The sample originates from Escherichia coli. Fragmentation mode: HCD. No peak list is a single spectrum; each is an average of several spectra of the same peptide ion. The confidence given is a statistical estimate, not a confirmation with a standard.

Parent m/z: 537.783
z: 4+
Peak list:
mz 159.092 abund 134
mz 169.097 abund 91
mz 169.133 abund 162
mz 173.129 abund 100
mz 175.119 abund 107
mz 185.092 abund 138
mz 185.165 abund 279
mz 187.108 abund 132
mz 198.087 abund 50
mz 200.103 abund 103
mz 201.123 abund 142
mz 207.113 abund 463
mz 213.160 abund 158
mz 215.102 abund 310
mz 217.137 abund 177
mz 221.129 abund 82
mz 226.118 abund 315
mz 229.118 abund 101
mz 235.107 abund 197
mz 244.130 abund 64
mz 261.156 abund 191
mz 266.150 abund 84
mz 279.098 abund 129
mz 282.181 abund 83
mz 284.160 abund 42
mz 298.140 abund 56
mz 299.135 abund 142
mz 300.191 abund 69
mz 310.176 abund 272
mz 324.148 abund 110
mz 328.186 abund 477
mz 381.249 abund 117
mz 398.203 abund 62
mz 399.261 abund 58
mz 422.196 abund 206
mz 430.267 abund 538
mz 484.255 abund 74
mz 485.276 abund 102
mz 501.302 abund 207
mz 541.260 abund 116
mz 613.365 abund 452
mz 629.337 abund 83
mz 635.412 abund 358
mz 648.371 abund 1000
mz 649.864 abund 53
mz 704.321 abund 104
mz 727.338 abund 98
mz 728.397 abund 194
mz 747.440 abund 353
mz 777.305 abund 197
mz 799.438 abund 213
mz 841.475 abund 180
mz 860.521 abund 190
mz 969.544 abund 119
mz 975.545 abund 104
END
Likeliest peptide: VTDPQYFGTGLGIAVRPDNK (90%)
Calculated mass: 2147.1011 Da
Interpreted peaks: 173.129 -> a2 | 201.123 -> b2 | 244.130 -> y2-NH3 | 261.156 -> y2 | 298.140 -> b3-H2O | 485.276 -> y9^2 | 541.260 -> b5 | 629.337 -> y5 | 704.321 -> b6 | 728.397 -> y6 | 799.438 -> y7 | 969.544 -> y9